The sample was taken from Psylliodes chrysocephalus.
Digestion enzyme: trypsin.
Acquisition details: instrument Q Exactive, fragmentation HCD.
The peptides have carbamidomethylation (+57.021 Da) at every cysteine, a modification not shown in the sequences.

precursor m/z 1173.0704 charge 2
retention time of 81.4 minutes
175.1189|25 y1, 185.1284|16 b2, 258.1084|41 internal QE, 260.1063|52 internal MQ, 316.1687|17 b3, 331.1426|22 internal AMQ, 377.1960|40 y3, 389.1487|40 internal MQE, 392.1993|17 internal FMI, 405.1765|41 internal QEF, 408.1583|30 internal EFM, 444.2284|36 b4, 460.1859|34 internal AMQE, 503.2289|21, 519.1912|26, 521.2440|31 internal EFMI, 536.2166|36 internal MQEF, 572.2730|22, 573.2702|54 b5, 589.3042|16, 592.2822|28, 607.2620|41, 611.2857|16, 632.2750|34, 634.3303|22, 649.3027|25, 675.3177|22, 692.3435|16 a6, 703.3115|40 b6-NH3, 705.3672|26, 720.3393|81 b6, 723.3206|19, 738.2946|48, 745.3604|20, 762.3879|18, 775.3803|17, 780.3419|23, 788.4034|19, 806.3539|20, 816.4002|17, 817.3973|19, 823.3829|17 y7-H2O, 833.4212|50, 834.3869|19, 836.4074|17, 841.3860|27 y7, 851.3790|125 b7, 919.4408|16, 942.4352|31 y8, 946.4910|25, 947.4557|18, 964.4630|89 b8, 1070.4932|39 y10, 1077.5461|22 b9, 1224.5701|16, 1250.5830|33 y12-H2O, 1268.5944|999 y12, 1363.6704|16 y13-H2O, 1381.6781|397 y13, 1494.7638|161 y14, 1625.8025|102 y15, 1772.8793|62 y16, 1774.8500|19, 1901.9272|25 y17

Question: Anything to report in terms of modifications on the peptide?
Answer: No, none to report.

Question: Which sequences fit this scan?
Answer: LAMQEFMILPTGATSFTEAMR (99%)

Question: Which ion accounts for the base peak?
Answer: m/z 1268.5944 is identified as y12, representing the last 12 residues (PTGATSFTEAMR), charge 1+.

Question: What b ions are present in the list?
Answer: b2, b3, b4, b5, b6, b7, b8 and b9.